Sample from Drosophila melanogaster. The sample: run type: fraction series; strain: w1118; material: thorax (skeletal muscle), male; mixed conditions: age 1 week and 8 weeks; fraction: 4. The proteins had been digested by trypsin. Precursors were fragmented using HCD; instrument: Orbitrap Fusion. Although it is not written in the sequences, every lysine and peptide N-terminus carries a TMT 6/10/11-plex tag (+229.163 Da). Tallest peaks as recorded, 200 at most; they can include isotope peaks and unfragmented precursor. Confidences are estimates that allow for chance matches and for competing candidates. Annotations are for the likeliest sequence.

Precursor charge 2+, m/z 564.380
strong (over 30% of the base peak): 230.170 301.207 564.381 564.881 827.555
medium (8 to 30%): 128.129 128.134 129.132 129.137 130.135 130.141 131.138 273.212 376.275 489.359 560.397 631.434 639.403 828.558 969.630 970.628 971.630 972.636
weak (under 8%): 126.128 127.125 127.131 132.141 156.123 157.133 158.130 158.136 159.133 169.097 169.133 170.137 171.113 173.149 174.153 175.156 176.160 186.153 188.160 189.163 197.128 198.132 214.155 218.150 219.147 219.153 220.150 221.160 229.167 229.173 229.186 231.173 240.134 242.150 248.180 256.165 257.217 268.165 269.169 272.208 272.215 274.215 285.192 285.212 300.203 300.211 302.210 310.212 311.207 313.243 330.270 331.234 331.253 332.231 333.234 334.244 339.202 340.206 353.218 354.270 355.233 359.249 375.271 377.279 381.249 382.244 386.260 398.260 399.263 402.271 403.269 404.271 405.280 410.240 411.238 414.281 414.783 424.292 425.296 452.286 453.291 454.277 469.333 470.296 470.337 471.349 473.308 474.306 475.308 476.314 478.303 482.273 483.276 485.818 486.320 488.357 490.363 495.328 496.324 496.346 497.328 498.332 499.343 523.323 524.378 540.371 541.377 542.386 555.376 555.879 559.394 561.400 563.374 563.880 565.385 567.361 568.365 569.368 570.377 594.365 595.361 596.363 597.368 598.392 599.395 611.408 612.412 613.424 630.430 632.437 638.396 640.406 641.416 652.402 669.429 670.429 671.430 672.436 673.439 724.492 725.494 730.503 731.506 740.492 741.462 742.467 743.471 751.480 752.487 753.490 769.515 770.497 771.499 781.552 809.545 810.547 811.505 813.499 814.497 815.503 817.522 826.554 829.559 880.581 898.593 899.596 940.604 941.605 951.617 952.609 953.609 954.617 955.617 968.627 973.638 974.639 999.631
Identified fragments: 126.128 reporter ion, 127.125 reporter ion, 127.131 reporter ion, 128.129 reporter ion, 128.134 reporter ion, 129.132 reporter ion, 129.137 reporter ion, 130.135 reporter ion, 130.141 reporter ion, 131.138 reporter ion, 132.141 reporter ion iso1, 169.133 internal PV-CO, 170.137 internal PV-CO iso1, 171.113 internal VA, 197.128 internal PV, 198.132 internal PV iso1, 230.170 whole tag, 231.173 whole tag iso1, 242.150 internal VAA, 256.165 internal AAL, 268.165 internal PVA, 269.169 internal PVA iso1, 273.212 a1, 274.215 a1 iso1, 301.207 b1, 302.210 b1 iso1, 339.202 internal PVAA, 340.206 internal PVAA iso1, 355.233 internal VAAL, 359.249 y1-NH3, 376.275 y1, 377.279 y1 iso1, 398.260 b2, 399.263 b2 iso1, 414.281 y6^2, 414.783 y6^2 iso1, 452.286 internal PVAAL, 453.291 internal PVAAL iso1, 469.333 a3, 470.337 a3 iso1, 471.349 y2-H2O, 489.359 y2, 490.363 y2 iso1, 497.328 b3, 498.332 b3 iso1, 540.371 a4, 541.377 a4 iso1, 542.386 y3-H2O, 555.376 parent-H2O^2, 555.879 parent-H2O^2 iso1, 560.397 y3, 561.400 y3 iso1, 564.381 parent^2, 564.881 parent^2 iso1, 565.385 parent^2 iso2, 568.365 b4, 569.368 b4 iso1, 611.408 a5, 612.412 a5 iso1, 613.424 y4-H2O, 631.434 y4, 632.437 y4 iso1, 639.403 b5, 640.406 b5 iso1, 724.492 a6, 725.494 a6 iso1, 730.503 y5, 731.506 y5 iso1, 752.487 b6, 753.490 b6 iso1, 827.555 y6, 828.558 y6 iso1, 829.559 y6 iso2
Sequences that fit:
#1 APVAALK 0.45
#2 APAVALK 0.30
Two adjacent residues could be the other way round.